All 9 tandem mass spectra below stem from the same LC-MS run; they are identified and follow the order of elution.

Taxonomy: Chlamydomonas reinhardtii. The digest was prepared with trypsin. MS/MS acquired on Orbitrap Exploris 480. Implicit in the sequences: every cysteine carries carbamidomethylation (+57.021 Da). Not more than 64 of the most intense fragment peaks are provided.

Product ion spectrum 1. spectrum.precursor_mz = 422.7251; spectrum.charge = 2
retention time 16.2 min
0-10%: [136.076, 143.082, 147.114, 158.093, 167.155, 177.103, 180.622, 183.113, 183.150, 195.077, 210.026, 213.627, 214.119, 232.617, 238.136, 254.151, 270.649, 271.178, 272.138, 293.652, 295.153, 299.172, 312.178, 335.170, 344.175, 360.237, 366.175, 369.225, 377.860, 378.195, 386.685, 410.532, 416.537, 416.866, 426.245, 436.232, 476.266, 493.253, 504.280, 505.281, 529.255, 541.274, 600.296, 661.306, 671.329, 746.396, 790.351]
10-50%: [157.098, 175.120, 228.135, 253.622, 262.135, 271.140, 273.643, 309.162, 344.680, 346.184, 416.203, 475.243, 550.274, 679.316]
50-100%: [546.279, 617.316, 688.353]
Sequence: GVAAAYHR, 99%
Mass error: +0.6 ppm | Intensity explained: 58% | Bonds covered: 6 of 7 | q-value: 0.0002 | Precursor neutral mass: 843.436 Da
Fragment annotation: 136.076 = imm(Y), 143.082 = int(AA), 157.098 = b2, 158.093 = y1-NH3, 175.120 = y1, 214.119 = int(AAA), 228.135 = b3, 271.178 = a4, 273.643 = y4^2, 295.153 = y2-NH3, 299.172 = b4, 309.162 = y5^2, 312.178 = y2, 344.680 = y6^2, 475.243 = y3, 529.255 = y4-NH3, 546.279 = y4, 600.296 = y5-NH3, 617.316 = y5, 671.329 = y6-NH3, 688.353 = y6

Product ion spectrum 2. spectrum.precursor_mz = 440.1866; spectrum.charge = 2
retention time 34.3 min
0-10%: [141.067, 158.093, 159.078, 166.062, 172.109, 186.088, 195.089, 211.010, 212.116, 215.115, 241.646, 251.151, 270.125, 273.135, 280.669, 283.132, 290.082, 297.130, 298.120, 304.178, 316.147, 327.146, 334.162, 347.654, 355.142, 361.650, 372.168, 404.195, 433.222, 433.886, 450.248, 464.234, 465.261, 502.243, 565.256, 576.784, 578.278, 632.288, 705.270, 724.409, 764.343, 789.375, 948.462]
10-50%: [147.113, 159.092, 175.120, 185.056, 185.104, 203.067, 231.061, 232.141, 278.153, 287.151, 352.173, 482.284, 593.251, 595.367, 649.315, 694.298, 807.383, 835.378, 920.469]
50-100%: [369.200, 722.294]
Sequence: DDANWMK, 90%
Mass error: -0.7 ppm | Intensity explained: 13% | Bonds covered: 6 of 6 | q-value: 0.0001 | Precursor neutral mass: 878.359 Da
Fragment annotation: 147.113 = y1, 159.092 = imm(W), 203.067 = a2, 231.061 = b2, 278.153 = y2, 464.234 = y3, 578.278 = y4, 632.288 = y5-NH3, 649.315 = y5, 764.343 = y6
Another precursor seems to contribute: FRECELIHGR, 3+, precursor 439.56. Ions: 175.120 = y1, 232.141 = y2, 304.178 = b2, 369.200 = y3, 433.222 = b3, 482.284 = y4, 593.251 = b4, 595.367 = y5, 722.294 = b5, 724.409 = y6, 835.378 = b6, 948.462 = b7

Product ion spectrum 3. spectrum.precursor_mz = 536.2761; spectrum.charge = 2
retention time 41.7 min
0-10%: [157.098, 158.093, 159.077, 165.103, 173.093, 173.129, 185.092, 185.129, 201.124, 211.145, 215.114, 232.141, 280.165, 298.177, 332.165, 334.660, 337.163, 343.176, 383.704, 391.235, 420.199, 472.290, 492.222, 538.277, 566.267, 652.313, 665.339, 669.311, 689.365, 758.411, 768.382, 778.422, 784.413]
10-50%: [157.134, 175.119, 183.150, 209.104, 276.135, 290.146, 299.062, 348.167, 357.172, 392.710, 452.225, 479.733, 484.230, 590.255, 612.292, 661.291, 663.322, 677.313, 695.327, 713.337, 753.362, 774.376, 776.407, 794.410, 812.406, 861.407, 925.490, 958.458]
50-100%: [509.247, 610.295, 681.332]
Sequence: LPSLANADDR, 99%
Mass error: +1.9 ppm | Intensity explained: 24% | Bonds covered: 7 of 9 | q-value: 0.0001 | Precursor neutral mass: 1070.538 Da
Fragment annotation: 158.093 = y1-NH3, 175.119 = y1, 183.150 = a2, 211.145 = b2, 280.165 = b3-H2O, 290.146 = y2, 298.177 = b3, 479.733 = y9^2, 590.255 = y5, 661.291 = y6, 774.376 = y7, 861.407 = y8, 958.458 = y9
Another precursor seems to contribute: FQAHQTVLATGGYGR, 3+, precursor 535.94. Ions: 232.141 = y2, 276.135 = b2, 452.225 = y4, 484.230 = b4, 509.247 = y5, 610.295 = y6, 612.292 = b5, 681.332 = y7, 713.337 = b6, 812.406 = b7, 925.490 = b8

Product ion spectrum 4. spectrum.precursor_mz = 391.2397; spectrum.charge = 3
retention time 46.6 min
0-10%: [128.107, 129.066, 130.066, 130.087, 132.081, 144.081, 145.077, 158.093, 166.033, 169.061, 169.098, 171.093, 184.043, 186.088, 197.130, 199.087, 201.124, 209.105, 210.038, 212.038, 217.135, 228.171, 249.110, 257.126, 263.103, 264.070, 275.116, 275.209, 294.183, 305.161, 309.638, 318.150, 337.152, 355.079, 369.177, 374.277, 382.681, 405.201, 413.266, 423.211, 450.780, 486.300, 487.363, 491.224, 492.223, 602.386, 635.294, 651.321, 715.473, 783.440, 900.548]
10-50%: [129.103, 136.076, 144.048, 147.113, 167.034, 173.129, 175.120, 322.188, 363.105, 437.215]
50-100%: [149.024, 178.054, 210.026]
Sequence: SIAGQIDIVKK, 99%
Mass error: +0.0 ppm | Intensity explained: 20% | Bonds covered: 8 of 10 | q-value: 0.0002 | Precursor neutral mass: 1170.697 Da
Fragment annotation: 129.103 = y1-H2O, 130.087 = y1-NH3, 147.113 = y1, 173.129 = a2, 201.124 = b2, 275.209 = y2, 374.277 = y3, 413.266 = y7-H2O^2, 450.780 = y8^2, 486.300 = y9^2, 487.363 = y4, 602.386 = y5, 715.473 = y6, 900.548 = y8

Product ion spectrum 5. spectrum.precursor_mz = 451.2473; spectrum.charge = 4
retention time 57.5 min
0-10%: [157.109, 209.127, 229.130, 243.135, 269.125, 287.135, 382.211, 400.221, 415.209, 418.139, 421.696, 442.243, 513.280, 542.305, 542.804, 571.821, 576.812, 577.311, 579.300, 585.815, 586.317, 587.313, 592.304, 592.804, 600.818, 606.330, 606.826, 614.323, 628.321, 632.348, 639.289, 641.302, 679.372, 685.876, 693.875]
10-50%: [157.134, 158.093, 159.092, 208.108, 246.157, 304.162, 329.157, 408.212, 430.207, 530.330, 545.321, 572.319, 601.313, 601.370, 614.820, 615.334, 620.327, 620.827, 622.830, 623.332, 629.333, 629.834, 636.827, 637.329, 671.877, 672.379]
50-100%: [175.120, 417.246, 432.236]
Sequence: TAILERRENSSLWAR, 90%
Mass error: +0.3 ppm | Intensity explained: 44% | Bonds covered: 6 of 14 | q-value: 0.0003 | Precursor neutral mass: 1800.960 Da
Fragment annotation: 157.109 = y1-H2O, 158.093 = y1-NH3, 159.092 = imm(W), 175.120 = y1, 208.108 = y3-NH3^2, 229.130 = y2-NH3, 243.135 = int(LE), 246.157 = y2, 408.212 = y7-H2O^2, 415.209 = y3-NH3, 432.236 = y3, 542.305 = b9^2, 542.804 = b9^2+i, 545.321 = y4, 576.812 = b10-H2O^2, 577.311 = b10-H2O^2+i, 585.815 = b10^2, 586.317 = b10^2+i, 620.327 = b11-H2O^2, 620.827 = b11-H2O^2+i, 629.333 = b11^2, 629.834 = b11^2+i, 632.348 = y5, 685.876 = b12^2

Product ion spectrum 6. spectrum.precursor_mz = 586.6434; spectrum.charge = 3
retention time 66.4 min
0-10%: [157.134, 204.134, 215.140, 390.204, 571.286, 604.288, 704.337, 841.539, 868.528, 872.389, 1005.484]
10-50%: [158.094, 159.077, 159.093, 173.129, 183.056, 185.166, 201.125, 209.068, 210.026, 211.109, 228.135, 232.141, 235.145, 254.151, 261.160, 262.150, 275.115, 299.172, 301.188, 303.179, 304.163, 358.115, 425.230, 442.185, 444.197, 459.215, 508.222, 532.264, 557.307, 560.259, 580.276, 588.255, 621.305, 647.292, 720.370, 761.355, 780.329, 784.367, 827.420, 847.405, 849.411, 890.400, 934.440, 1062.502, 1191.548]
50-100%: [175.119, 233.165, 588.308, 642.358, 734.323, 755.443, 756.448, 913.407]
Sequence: RATVVDLIEGTNADQR, 90%
Mass error: +0.9 ppm | Intensity explained: 23% | Bonds covered: 7 of 15 | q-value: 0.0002 | Precursor neutral mass: 1756.908 Da
Fragment annotation: 158.094 = y1-NH3, 175.119 = y1, 303.179 = y2, 642.358 = b6, 704.337 = y6, 755.443 = b7, 761.355 = y7, 868.528 = b8, 872.389 = y8-H2O, 890.400 = y8
Another precursor seems to contribute: FLEYLEM(ox)GR, 2+, precursor 587.28. Ions: 232.141 = y2, 261.160 = b2, 390.204 = b3, 508.222 = y4, 621.305 = y5, 784.367 = y6, 913.407 = y7

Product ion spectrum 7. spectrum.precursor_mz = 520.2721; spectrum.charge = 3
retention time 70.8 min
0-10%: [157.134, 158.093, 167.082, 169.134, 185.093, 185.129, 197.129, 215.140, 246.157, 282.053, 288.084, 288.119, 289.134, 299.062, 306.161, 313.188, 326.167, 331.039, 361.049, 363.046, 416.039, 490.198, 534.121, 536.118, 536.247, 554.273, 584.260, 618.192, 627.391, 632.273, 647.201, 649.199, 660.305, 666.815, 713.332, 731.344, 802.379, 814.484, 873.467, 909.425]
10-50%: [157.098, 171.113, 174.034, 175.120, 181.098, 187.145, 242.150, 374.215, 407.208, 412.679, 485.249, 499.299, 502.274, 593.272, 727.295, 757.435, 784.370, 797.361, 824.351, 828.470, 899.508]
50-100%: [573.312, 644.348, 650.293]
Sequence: GLAATDMAALAAQQAR, 99%
Mass error: +0.7 ppm | Intensity explained: 44% | Bonds covered: 12 of 15 | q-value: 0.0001 | Precursor neutral mass: 1557.794 Da
Fragment annotation: 157.134 = int(LA-CO), 158.093 = y1-NH3, 171.113 = b2, 175.120 = y1, 185.129 = int(LA), 242.150 = b3, 246.157 = y2, 288.119 = int(ATD), 313.188 = b4, 374.215 = y3, 485.249 = y4-NH3, 502.274 = y4, 573.312 = y5, 644.348 = y6, 660.305 = b7, 713.332 = b8-H2O, 731.344 = b8, 757.435 = y7, 784.370 = b9-H2O, 802.379 = b9, 828.470 = y8, 899.508 = y9

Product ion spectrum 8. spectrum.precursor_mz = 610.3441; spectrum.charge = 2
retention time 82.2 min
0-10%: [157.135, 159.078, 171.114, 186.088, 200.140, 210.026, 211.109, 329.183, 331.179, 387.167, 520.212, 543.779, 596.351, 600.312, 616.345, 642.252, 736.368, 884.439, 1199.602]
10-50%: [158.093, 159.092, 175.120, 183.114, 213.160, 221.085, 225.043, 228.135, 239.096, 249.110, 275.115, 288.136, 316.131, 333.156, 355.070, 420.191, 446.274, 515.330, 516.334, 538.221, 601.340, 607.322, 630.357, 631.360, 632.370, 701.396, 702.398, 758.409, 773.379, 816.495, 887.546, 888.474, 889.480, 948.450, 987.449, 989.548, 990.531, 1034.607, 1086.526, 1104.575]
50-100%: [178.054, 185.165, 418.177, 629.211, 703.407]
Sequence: QGFAIASVITGR, 99%
Mass error: +1.3 ppm | Intensity explained: 26% | Bonds covered: 7 of 11 | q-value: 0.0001 | Precursor neutral mass: 1218.674 Da
Fragment annotation: 158.093 = a2, 175.120 = y1, 186.088 = b2, 316.131 = b3-NH3, 333.156 = b3, 387.167 = b4-NH3, 446.274 = y4, 601.340 = parent-H2O^2, 632.370 = y6, 703.407 = y7, 816.495 = y8, 887.546 = y9, 1034.607 = y10

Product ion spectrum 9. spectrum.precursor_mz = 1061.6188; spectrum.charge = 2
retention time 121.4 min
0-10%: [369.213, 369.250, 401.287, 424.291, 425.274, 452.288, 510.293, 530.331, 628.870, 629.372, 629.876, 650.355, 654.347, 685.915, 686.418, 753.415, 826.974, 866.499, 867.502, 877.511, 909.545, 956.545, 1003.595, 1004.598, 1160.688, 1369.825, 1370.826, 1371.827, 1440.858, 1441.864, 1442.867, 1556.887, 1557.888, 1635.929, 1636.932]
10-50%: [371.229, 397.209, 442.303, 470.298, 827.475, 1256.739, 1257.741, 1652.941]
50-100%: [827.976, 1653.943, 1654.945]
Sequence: IVTGVPDAIPGVGGFIVELLR, 90%
Mass error: +1.5 ppm | Intensity explained: 28% | Bonds covered: 8 of 20 | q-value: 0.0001 | Precursor neutral mass: 2121.223 Da
Fragment annotation: 371.229 = b4, 397.209 = int(PDAI), 401.287 = y3, 442.303 = a5, 452.288 = b5-H2O, 470.298 = b5, 530.331 = y4, 628.870 = y12^2, 629.372 = y12^2+i, 629.876 = y12^2+2i, 753.415 = b8, 826.974 = y16^2, 866.499 = b9, 867.502 = y17-H2O^2, 1003.595 = y9, 1256.739 = y12, 1369.825 = y13, 1440.858 = y14, 1652.941 = y16